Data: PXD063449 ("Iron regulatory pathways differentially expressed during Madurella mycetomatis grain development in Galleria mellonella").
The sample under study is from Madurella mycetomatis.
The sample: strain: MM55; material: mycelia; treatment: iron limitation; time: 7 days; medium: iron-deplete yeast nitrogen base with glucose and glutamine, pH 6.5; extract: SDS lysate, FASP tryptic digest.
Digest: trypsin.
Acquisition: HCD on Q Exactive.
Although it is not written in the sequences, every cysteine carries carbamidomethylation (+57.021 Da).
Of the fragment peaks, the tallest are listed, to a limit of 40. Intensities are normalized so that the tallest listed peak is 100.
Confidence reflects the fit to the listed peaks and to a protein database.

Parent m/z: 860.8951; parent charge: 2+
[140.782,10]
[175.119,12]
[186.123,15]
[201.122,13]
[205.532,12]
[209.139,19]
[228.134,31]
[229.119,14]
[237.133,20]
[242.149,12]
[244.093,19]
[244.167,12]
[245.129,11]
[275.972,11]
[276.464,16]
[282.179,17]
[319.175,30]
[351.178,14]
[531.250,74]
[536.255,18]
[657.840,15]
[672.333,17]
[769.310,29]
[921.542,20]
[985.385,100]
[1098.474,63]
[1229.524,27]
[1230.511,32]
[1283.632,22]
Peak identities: 237.133 (b(2)+), 351.178 (b(3)+), 769.310 (b(7)+), 985.385 (b(9)+), 1098.474 (b(10)+), 1229.524 (b(11)+), 209.139 (a(2)+)
Likeliest peptide: HVNTDSDSELMLNVF
Conf.: 85%
Competing matches: something unlisted (15%)
Chemical formula: C73H113N19O27S
Precursor error: -1.0 ppm
Explained intensity: 39%
From protein: Amidophosphoribosyltransferase (MMYC01_208106, A0A175W0Z7)
Location: 127-141
Taxon: Madurella mycetomatis
Neutral mass: 1719.776 Da
Termini: one end was not made by the enzyme
Order not shown by the fragments: H1-V2, T4-D7, S8-E9, L12-F15